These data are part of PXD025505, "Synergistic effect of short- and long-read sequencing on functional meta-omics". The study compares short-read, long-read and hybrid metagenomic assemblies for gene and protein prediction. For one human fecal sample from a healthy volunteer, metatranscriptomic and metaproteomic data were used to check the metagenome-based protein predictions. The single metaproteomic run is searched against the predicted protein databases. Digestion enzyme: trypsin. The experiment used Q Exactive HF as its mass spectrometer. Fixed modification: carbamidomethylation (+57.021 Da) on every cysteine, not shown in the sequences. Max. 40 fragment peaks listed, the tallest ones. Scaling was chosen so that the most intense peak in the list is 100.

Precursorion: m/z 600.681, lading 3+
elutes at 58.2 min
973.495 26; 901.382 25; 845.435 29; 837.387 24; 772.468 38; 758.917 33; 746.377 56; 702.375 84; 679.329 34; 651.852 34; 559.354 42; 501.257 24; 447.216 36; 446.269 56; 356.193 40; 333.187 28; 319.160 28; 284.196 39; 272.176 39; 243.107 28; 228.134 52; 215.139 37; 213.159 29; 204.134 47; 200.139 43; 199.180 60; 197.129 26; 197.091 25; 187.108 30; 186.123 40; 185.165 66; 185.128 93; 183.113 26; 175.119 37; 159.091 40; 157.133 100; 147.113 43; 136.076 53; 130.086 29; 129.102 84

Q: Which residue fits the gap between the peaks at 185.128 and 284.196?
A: The observed gap, 99.068, agrees with the residue mass of valine (V), 99.068.

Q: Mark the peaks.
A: 157.133 (a2), 175.119 (y1), 185.128 (b2), 284.196 (b3), 333.187 (y3), 446.269 (y4), 559.354 (y5), 651.852 (y12++), 702.375 (y13++), 758.917 (y14++), 772.468 (y7)

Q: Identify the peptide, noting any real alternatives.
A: ALVITATDDKNVILSAR (very strong)